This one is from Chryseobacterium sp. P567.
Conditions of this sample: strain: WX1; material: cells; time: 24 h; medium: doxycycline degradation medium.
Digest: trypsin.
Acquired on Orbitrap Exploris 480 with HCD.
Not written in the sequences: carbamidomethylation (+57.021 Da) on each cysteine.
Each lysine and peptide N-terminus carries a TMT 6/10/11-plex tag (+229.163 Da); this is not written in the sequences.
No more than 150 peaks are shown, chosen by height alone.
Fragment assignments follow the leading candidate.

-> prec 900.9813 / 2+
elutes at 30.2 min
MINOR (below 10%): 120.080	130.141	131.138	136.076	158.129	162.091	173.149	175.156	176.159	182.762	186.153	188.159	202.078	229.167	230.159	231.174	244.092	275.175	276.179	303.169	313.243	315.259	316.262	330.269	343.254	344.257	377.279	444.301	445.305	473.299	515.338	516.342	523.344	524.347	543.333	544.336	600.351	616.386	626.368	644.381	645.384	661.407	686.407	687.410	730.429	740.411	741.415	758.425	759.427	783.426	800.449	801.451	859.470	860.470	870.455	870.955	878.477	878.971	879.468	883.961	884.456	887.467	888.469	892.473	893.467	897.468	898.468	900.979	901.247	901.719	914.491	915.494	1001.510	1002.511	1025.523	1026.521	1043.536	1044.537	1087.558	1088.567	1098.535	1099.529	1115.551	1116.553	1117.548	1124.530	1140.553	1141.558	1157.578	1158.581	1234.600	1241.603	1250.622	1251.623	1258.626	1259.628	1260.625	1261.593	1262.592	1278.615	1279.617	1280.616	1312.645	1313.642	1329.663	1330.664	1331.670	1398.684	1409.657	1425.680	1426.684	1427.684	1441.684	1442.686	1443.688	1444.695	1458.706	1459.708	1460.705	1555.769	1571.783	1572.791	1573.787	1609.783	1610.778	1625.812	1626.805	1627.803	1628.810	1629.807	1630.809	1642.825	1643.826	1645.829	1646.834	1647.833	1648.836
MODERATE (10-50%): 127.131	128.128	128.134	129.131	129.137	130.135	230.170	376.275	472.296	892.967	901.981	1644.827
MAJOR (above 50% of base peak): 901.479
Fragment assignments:
immonium F: 120.080
reporter ion: 127.131
reporter ion: 128.128
reporter ion: 128.134
reporter ion: 129.131
reporter ion: 129.137
reporter ion: 130.135
reporter ion: 130.141
reporter ion: 131.138
immonium Y: 136.076
whole tag: 230.170
whole tag isotope: 231.174
internal-NE: 244.092
a1: 315.259
a1 isotope: 316.262
b1: 343.254
b1 isotope: 344.257
y1: 376.275
y1 isotope: 377.279
a2: 444.301
a2 isotope: 445.305
b2: 472.296
b2 isotope: 473.299
a3: 515.338
a3 isotope: 516.342
y2: 523.344
y2 isotope: 524.347
b3: 543.333
b3 isotope: 544.336
a4: 616.386
b4-H2O: 626.368
b4: 644.381
b4 isotope: 645.384
y3: 686.407
y3 isotope: 687.410
a5: 730.429
b5-H2O: 740.411
b5-H2O isotope: 741.415
b5: 758.425
b5 isotope: 759.427
y4-NH3: 783.426
y4: 800.449
y4 isotope: 801.451
a6: 859.470
a6 isotope: 860.470
b6: 887.467
b6 isotope: 888.469
parent-NH3++: 892.473
y5-NH3: 897.468
y5-NH3 isotope: 898.468
parent++: 900.979
y5: 914.491
y5 isotope: 915.494
b7: 1001.510
b7 isotope: 1002.511
y6-H2O: 1025.523
y6: 1043.536
a8: 1087.558
a8 isotope: 1088.567
b8-NH3: 1098.535
b8-NH3 isotope: 1099.529
b8: 1115.551
b8 isotope: 1116.553
b8 2nd isotope: 1117.548
y7-NH3: 1140.553
y7-NH3 isotope: 1141.558
y7: 1157.578
y8-NH3: 1241.603
a9: 1250.622
y8: 1258.626
b9-NH3: 1261.593
b9-NH3 isotope: 1262.592
b9: 1278.615
y9-NH3: 1312.645
y9-NH3 isotope: 1313.642
y9: 1329.663
b10: 1425.680
y10-NH3: 1441.684
y10-NH3 isotope: 1442.686
y10-NH3 2nd isotope: 1443.688
y10-NH3 3rd isotope: 1444.695
y10: 1458.706
Rank 1: LEATNENNYFK [very high]
Modifications: only the fixed ones; Molecular formula: C75[13C]8H127N17[15N]2O25; Matched intensity: 61%; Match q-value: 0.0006; Observed mass: 1799.948 Da; Stretches of unproven order: none